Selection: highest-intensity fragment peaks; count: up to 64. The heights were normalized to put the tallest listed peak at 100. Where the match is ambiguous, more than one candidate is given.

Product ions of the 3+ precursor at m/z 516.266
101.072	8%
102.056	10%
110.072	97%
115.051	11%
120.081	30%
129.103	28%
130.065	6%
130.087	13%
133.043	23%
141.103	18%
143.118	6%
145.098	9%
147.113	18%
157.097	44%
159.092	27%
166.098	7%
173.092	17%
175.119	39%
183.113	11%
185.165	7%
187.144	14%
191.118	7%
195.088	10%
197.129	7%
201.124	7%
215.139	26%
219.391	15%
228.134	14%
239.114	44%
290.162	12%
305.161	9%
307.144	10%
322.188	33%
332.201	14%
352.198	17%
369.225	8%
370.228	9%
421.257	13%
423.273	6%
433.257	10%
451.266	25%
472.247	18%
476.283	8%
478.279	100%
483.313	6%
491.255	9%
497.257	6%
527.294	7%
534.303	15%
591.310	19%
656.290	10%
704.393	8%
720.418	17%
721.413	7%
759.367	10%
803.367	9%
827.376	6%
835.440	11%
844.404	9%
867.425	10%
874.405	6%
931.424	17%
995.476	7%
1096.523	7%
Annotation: 110.072 [imm(H)] | 120.081 [imm(F)] | 129.103 [int. GV-CO] | 133.043 [imm(C(cam))] | 157.097 [int. GV] | 175.119 [y(1)] | 183.113 [int. VT-H2O] | 187.144 [int. TL-CO] | 197.129 [int. TL-H2O] | 201.124 [int. VT] | 215.139 [int. TL] | 239.114 [b(2)] | 305.161 [y(2)-NH3] | 322.188 [y(2)] | 352.198 [b(3)] | 421.257 [y(3)] | 423.273 [a(4)] | 433.257 [b(4)-H2O] | 451.266 [b(4)] | 478.279 [y(4)] | 534.303 [b(5)-H2O] | 720.418 [y(5)] | 827.376 [b(7)] | 835.440 [y(6)] | 995.476 [y(7)] | 1096.523 [y(8)]
Peptide call: HTLVTC[+57.0215]DK[+114.0429]GVFR, 99%
Calculated mass: 1545.7722 Da
Bonds covered: 10 of 11
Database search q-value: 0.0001
Source protein: Cyclin-I (CCNI, Q14094)
Location: 267-278
Species: Homo sapiens
Observed mass: 1545.776 Da

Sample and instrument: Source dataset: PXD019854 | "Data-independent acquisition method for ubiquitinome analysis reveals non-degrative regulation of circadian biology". The sample was obtained from Homo sapiens. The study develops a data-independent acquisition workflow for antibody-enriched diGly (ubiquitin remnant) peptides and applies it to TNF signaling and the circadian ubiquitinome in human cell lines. Experimental condition: strain: U2OS; material: cells; treatment: MG132 (proteasome inhibitor); dose: 10 µM; time: 4 h; medium: DMEM with 10% fetal bovine serum; extract: diGly (K-ε-GG) antibody enrichment; fraction: pool P2. Enzymatic digestion was performed using trypsin. Spectra were acquired by HCD fragmentation; the instrument was Q Exactive.